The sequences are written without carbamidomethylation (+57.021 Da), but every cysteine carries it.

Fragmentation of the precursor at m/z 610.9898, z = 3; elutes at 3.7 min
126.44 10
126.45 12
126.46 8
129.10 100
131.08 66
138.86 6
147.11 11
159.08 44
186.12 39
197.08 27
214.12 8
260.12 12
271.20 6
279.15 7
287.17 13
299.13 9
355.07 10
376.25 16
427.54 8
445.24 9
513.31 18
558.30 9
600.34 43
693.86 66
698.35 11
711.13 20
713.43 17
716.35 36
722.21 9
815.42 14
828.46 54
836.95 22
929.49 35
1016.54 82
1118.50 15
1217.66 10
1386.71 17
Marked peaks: 147.11: y1 +K, 376.25: y3 +TK, 513.31: y4 +H, 600.34: y5 +S, 713.43: y6 +L, 828.46: y7 +D, 929.49: y8 +T, 1016.54: y9 +S, 558.30: y10^2+ +V, 1386.71: y13 +PSS, 693.86: y13^2+, 836.95: y16^2+ +TGK, 159.08: b2 +SA, 260.12: b3 +T, 445.24: b5 +GK, 716.35: b8 +PSS, 815.42: b9 +V, 129.10: y1-H2O, 299.13: b4-H2O, 214.12: b5-H2O^2+, 698.35: b8-H2O, 131.08: a2, 186.12: int(GK), 287.17: int(TGK)
Leading candidate: SATGKPSSVSTDLSHTKK (confidence 99%)
Mods: none
Precursor mass error: -0.4 ppm
Matched intensity: 83%
Taxon: Sordaria macrospora
Neutral mass: 1829.948 Da
Order not fixed by the main ion series: S1-A2, G4-K5, P6-S8, T16-K17

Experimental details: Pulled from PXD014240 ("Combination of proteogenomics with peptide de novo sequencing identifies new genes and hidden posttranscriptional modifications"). Sample from Sordaria macrospora. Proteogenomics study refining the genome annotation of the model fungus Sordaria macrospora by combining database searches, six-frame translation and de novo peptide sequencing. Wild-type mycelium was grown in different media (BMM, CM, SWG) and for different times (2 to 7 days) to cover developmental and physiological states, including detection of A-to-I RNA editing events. The sample: strain: R19027 (wild type); genotype: wild type; genome: PRJNA391581; material: mycelium; time: 7 days; medium: BMM liquid medium; method: trypsin digestion, pH 8. Digest: trypsin.